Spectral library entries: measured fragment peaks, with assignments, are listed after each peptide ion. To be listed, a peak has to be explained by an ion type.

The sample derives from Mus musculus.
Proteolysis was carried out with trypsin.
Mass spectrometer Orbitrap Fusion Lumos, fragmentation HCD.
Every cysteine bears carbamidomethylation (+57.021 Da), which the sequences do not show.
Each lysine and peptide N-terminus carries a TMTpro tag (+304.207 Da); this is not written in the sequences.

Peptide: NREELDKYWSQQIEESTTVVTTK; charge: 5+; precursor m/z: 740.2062
-----
173.1282: 10 = internal TV-CO
201.1231: 8 = internal TV
259.0919: 8 = internal EE
305.2141: 13 = intact tag
451.3202: 85 = y1
531.2798: 16 = b6^2
552.3682: 66 = y2
552.9793: 23 = b8^3
615.0051: 35 = b9^3
644.0173: 17 = b10^3
653.4158: 79 = y3
686.7017: 31 = b11^3
729.3887: 100 = b12^3
752.4843: 46 = y4
767.0836: 62 = b13^3
810.0967: 45 = b14^3
853.1119: 51 = b15^3
882.1205: 25 = b16^3
949.4890: 8 = b18^3
965.5165: 7 = b10^2
1029.5433: 15 = b11^2
1061.5586: 7 = b6
1093.5732: 11 = b12^2
-----
Probability correct: 99%

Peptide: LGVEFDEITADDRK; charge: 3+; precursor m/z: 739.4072
-----
120.0809: 24 = imm(F)
304.2142: 59 = y2^2
305.2146: 100 = intact tag
361.7280: 65 = y3^2
390.3038: 18 = a1
418.2990: 64 = b1
451.3203: 79 = y1
475.3195: 22 = b2
574.3906: 33 = b3
626.3496: 23 = y8^2
626.8514: 34 = y8^2 isotope
703.4332: 37 = b4
722.4485: 42 = y3
850.5018: 18 = b5
965.5269: 46 = b6
1009.5576: 28 = y6
1094.5663: 30 = b7
1513.7943: 19 = y10
-----
Probability correct: 99%

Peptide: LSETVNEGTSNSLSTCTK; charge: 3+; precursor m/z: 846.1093
-----
202.0820: 17 = internal SN
305.2161: 24 = intact tag
418.2997: 47 = b1
451.3213: 84 = y1
505.3298: 20 = b2
552.3690: 100 = y2
634.3743: 45 = b3
712.4002: 50 = y3
717.4103: 35 = b4-H2O
735.4225: 83 = b4
813.4463: 50 = y4
816.4799: 35 = b5-H2O
834.4908: 60 = b5
900.4823: 87 = y5
948.5353: 62 = b6
1013.5654: 17 = y6
1077.5779: 50 = b7
1134.5913: 18 = b8
-----
Probability correct: 99%

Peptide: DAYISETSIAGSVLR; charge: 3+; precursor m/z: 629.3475
-----
102.0551: 9 = imm(E)
136.0758: 18 = imm(Y)
158.0925: 3 = y1-NH3
171.0762: 8 = internal TS-H2O
173.1286: 4 = internal IS-CO
175.1191: 28 = y1
183.1130: 7 = internal IS-H2O
189.0869: 5 = internal TS
199.0716: 5 = internal SE-H2O
201.1238: 5 = internal IS
217.0825: 11 = internal SE
271.1772: 6 = y2-NH3
288.2045: 4 = y2
300.1197: 12 = internal SET-H2O
305.2144: 6 = intact tag
318.1300: 3 = internal SET
420.2418: 13 = b1
491.2791: 37 = b2
531.3256: 48 = y5
602.3630: 71 = y6
626.3474: 10 = a3
654.3431: 100 = b3
715.4468: 19 = y7
739.4329: 6 = a4
767.4266: 42 = b4
802.4799: 23 = y8
836.4487: 18 = b5-H2O
854.4581: 14 = b5
903.5278: 16 = y9
983.5009: 7 = b6
1014.5508: 3 = y10-H2O
1032.5681: 5 = y10
1101.5947: 5 = y11-H2O
1119.6060: 12 = y11
1153.5699: 10 = b8-H2O
-----
Probability correct: 99%

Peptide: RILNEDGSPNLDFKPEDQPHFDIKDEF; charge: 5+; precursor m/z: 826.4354
-----
110.0712: 32 = imm(H)
120.0808: 21 = imm(F)
207.1243: 38 = internal PH-CO
212.1033: 28 = internal PN
227.1030: 18 = internal PE
235.1193: 35 = internal PH
305.2151: 53 = intact tag
342.1307: 29 = internal PED
440.2143: 22 = internal PNLD
470.1884: 15 = internal PEDQ
523.3026: 88 = b6^2
586.8160: 14 = b8-NH3^2
595.3281: 65 = b8^2
661.4238: 18 = internal DIK
677.8489: 15 = y8^2
700.8770: 64 = b10^2
726.3740: 23 = y9^2
736.7471: 100 = b14^3
757.4186: 27 = b11^2
806.4259: 15 = b12-NH3^2
814.9316: 88 = b12^2
842.4590: 30 = y4
850.4540: 52 = b17^3
888.4702: 30 = b13^2
893.1436: 26 = b18^3
955.5452: 22 = y5
960.9712: 15 = y13^2
961.4700: 23 = y13^2 isotope
1045.5970: 17 = b6
1052.5531: 19 = y6-H2O
1070.5668: 52 = y6
1189.6458: 34 = b8
1217.6411: 36 = y7
-----
Probability correct: 98%

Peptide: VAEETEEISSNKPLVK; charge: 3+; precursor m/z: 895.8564
-----
305.2146: 46 = intact tag
376.2874: 11 = a1
404.2830: 42 = b1
451.3197: 62 = y1
475.3203: 20 = b2
550.3867: 21 = y2
596.9195: 6 = y5^2
604.3611: 19 = b3
653.9362: 7 = y6^2
663.4720: 7 = y3
697.4554: 11 = y7^2
733.4083: 24 = b4
760.5254: 100 = y4
797.5182: 6 = y9^2
834.4477: 7 = b5
889.8459: 7 = p-H2O^3
954.5090: 8 = b12-H2O^2
963.5018: 40 = b6
1068.5869: 6 = b14^2
1092.5376: 40 = b7
1141.6388: 7 = y15^2
1205.6261: 27 = b8
1292.6508: 8 = b9
1480.9487: 7 = y8
-----
Probability correct: 99%